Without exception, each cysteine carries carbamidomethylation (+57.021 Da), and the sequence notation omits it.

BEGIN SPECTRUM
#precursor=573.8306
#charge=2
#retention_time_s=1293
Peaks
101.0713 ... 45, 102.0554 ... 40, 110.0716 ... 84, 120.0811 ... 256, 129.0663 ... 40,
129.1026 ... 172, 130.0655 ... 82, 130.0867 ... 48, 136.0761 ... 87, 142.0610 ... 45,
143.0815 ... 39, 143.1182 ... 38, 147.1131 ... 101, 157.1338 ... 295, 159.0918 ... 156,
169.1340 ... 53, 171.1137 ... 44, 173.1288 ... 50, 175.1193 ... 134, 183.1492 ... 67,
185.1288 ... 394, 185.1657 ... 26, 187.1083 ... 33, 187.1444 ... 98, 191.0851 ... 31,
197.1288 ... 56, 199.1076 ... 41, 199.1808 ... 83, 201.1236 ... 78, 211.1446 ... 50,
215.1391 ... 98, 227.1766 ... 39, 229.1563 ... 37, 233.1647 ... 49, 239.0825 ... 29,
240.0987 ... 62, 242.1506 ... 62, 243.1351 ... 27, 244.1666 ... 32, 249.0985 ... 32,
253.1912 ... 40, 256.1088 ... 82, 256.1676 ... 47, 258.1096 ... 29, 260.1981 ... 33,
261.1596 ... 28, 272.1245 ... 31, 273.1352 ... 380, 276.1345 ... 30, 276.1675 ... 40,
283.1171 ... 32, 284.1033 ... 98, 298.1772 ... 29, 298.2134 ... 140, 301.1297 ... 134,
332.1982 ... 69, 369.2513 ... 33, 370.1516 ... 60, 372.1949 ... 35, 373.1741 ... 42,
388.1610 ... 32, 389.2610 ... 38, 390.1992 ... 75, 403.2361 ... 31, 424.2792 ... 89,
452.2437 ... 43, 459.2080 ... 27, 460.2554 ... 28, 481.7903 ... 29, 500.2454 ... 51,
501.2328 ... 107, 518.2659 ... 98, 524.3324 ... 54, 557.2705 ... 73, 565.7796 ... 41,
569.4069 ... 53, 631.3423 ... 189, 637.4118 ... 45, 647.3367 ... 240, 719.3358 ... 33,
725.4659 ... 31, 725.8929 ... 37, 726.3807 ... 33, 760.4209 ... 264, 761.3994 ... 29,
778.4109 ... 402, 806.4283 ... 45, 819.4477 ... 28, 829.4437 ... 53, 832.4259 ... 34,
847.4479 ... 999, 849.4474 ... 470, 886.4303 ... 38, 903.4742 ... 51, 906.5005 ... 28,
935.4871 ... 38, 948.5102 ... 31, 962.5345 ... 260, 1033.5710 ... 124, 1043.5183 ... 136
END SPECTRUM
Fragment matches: 147.1131 -> y1 +K; 390.1992 -> y3 +QD; 631.3423 -> y5 +IQ; 778.4109 -> y6 +F; 849.4474 -> y7 +A; 962.5345 -> y8 +L; 1033.5710 -> y9 +A; 185.1288 -> b2 +LA; 298.2134 -> b3 +L; 369.2513 -> b4 +A; 129.1026 -> y1-18; 130.0867 -> y1-17; 373.1741 -> y3-17; 500.2454 -> y4-18; 501.2328 -> y4-17; 832.4259 -> y7-17; 157.1338 -> a2; 256.1676 -> internal ALA; 332.1982 -> internal LAF; 403.2361 -> internal ALAF; 460.2554 -> internal AFIQ; 101.0713 -> imm(Q); 120.0811 -> imm(F)
Candidates, best first:
#1 LALAFIQQDK (prob. 99%)
Explained intensity: 37%; Cleavages seen: 7 of 9; From protein: Chaperone protein TorD (torD, Q9KRC2); Position in protein: 200-209; Protein's organism: Vibrio cholerae; Observed mass: 1145.647 Da; Stretches of unproven order: I6-Q7, Q8-D9
Likely interfering peptide: NWSIEEITR, charge 2, m/z 574.29; its peaks: 175.1193 -> y1; 276.1675 -> y2; 301.1297 -> b2; 388.1610 -> b3; 647.3367 -> y5; 760.4209 -> y6; 847.4479 -> y7

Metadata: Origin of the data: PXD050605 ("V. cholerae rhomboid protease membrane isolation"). The sample was obtained from Vibrio cholerae O1 biovar El Tor str. N16961. Cleavage enzyme: trypsin. The instrument was Orbitrap Fusion Lumos.